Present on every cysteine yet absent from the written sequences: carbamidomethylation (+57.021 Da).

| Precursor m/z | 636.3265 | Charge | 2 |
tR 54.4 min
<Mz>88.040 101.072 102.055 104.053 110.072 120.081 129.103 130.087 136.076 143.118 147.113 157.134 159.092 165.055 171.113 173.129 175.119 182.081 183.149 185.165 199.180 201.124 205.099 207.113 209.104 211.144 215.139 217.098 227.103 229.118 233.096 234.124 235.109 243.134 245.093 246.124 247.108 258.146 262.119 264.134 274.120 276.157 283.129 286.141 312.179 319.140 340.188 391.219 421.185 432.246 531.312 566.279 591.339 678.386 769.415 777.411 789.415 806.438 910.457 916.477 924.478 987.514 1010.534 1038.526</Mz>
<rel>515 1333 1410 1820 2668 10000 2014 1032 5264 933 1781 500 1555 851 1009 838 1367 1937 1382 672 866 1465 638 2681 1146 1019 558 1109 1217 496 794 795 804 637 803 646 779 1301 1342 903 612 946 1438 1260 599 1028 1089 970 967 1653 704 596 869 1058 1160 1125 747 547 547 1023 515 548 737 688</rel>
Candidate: FNGFQFVGVEK 0.99
PTMs: none
Molecular formula: C61H86N14O16
Monoisotopic mass: 1270.6346 Da
Error: +3.0 ppm
Explained intensity: 38%
Bonds covered: 8 of 10
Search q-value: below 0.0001
Order not fixed by the main ion series: F1-N2, G8-V9
Peaks accounted for: 101.072 imm. Q | 102.055 imm. E | 120.081 imm. F | 129.103 y1-18 | 130.087 y1-17 | 147.113 y1 | 234.124 a2 | 245.093 b2-17 | 258.146 y2-18 | 262.119 b2 | 276.157 y2 | 286.141 int. GVE | 319.140 b3 | 432.246 y4 | 531.312 y5 | 678.386 y6 | 789.415 y7-17 | 806.438 y7 | 1010.534 y9

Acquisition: Digested with trypsin. Precursors were fragmented using HCD.